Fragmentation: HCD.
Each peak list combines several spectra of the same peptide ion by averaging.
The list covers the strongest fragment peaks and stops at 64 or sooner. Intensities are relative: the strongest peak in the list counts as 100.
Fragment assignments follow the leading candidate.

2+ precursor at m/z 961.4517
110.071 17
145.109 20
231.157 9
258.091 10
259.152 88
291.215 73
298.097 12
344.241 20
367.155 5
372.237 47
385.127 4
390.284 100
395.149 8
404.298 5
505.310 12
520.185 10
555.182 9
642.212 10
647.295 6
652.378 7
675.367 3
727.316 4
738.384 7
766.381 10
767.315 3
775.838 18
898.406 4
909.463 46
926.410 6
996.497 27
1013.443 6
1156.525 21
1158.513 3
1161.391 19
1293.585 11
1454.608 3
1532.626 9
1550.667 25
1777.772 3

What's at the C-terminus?
That is lysine (K).

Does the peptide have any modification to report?
Reportable modification: yes; an iTRAQ 4-plex tag on the N-terminus, carbamidomethylation on C4, carbamidomethylation on C6, carbamidomethylation on C9 and an iTRAQ 4-plex tag on K13.

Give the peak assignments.
291.215,y1 +K(+144.10)
390.284,y2 +V
505.310,y3 +D
652.378,y4 +F
909.463,y6 +PC(+57.02)
996.497,y7 +S
1156.525,y8 +C(+57.02)
1293.585,y9 +H
647.295,y9^2
727.316,y10^2 +C(+57.02)
1550.667,y11 +P
775.838,y11^2
259.152,b1 +(+144.10)-N
372.237,b2 +I
766.381,b5 +PC(+57.02)H
926.410,b6 +C(+57.02)
1013.443,b7 +S
1532.626,b11
231.157,a1
344.241,a2
738.384,a5
898.406,a6
258.091,internal PC(+57.02)
298.097,internal C(+57.02)H
385.127,internal HC(+57.02)S
395.149,internal PC(+57.02)H
520.185,internal PC(+57.02)FD
555.182,internal PC(+57.02)HC(+57.02)
642.212,internal PC(+57.02)HC(+57.02)S
110.071,imm(H)
145.109,cleaved tag

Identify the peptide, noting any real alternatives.
(+144.10)-NIPC(+57.02)HC(+57.02)SPC(+57.02)FDVK(+144.10)
Match confidence: almost certain